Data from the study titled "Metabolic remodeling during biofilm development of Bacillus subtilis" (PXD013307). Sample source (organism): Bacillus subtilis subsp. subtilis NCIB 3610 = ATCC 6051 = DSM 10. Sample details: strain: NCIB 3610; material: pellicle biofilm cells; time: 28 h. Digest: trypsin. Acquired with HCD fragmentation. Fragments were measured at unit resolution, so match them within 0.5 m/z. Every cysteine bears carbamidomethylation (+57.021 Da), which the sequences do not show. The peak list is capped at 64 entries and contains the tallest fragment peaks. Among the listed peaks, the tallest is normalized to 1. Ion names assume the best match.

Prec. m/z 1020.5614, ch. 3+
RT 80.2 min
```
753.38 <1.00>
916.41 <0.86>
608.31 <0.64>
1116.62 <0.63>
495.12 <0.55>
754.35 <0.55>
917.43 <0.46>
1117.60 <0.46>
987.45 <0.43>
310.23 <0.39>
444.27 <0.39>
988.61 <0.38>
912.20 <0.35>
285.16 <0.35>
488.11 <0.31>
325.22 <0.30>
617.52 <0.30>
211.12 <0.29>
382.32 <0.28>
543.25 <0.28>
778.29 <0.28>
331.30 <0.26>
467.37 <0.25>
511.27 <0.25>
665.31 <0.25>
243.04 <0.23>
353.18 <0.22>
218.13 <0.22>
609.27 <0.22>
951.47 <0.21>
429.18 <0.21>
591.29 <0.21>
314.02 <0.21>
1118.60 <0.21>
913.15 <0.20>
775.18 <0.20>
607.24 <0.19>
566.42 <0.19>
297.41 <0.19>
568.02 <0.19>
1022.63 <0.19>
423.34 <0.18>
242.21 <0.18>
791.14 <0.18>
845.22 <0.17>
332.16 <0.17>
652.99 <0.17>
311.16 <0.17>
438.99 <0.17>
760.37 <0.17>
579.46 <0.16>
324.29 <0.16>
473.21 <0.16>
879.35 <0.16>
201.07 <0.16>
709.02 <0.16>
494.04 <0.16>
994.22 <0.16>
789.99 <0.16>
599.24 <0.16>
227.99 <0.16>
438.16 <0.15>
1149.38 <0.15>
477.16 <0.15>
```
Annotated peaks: y2 218.13 | y3 331.30 | y4 444.27 | y5 543.25 | y7 753.38 | y8 916.41 | y9 987.45 | y10 1116.62 | b3 285.16 | b4 382.32 | b5 495.12 | b6 608.31 | b7 665.31 | b8 778.29 | b9 879.35 | y2-NH3 201.07 | b5-H2O 477.16 | b6-NH3 591.29 | b8-H2O 760.37 | b6 13C 609.27 | y7 13C 754.35 | y8 13C 917.43 | y10 13C 1117.60
Proposed peptides:
- GINPIIGLTASVFTDDSELEAYPLVLLAK | very strong
Modifications: none | Molecular formula: C141H227N31O44 | Calculated mass: 3058.6478 Da | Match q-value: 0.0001 | Species: Bacillus subtilis | Order not shown by the fragments: G1-N3, A10-L19, P23-L24, A28-K29